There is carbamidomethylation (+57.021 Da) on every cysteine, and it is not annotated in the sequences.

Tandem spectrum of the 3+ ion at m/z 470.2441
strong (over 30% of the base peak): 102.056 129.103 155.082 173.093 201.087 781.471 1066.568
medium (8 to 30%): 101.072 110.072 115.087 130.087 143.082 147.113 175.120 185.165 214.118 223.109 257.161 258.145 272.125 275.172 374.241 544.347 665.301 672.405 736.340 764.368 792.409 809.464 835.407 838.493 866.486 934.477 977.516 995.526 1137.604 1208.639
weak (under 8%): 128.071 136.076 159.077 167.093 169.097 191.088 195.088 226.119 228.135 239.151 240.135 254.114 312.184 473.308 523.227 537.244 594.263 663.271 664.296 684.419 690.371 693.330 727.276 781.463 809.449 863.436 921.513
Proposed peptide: AEAAAEGHQAVVQK
Match probability: 0.99
Calculated monoisotopic mass: 1407.7106 Da | Precursor error: -0.1 ppm | Explained intensity: 68% | Backbone bonds with an ion: 12 of 13 | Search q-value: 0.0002 | Protein: Protein-export membrane protein SecF (secF, A0ABY3ZA71) | Position in protein: 75-88 | Measured neutral mass: 1407.710 Da | Order not fixed by the main ion series: A1-E2
Fragment assignments: 101.07: imm. Q, 102.06: imm. E, 110.07: imm. H, 115.09: AA-CO internal, 129.10: y1-H2O, 130.09: y1-NH3, 143.08: AA internal, 147.11: y1, 167.09: GH-CO internal, 173.09: a2, 195.09: GH internal, 201.09: b2, 214.12: AAA internal, 228.14: VQ internal, 254.11: b3-H2O, 257.16: y2-H2O, 258.15: y2-NH3, 272.13: b3, 275.17: y2, 374.24: y3, 473.31: y4, 544.35: y5, 672.41: y6, 809.46: y7, 866.49: y8, 977.52: y9-H2O, 995.53: y9, 1066.57: y10, 1137.60: y11, 1208.64: y12

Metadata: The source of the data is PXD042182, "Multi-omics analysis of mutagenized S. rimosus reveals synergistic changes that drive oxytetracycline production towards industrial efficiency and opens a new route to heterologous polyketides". Source organism: Streptomyces rimosus subsp. rimosus. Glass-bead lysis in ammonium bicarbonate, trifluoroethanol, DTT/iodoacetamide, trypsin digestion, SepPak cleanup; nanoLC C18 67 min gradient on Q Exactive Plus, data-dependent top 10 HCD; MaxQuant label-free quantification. Recorded for this sample: material: cells. Proteins were cut into peptides with trypsin. The peak lists were processed by MaxQuant, which moves fragments of known charge to their 1+ m/z.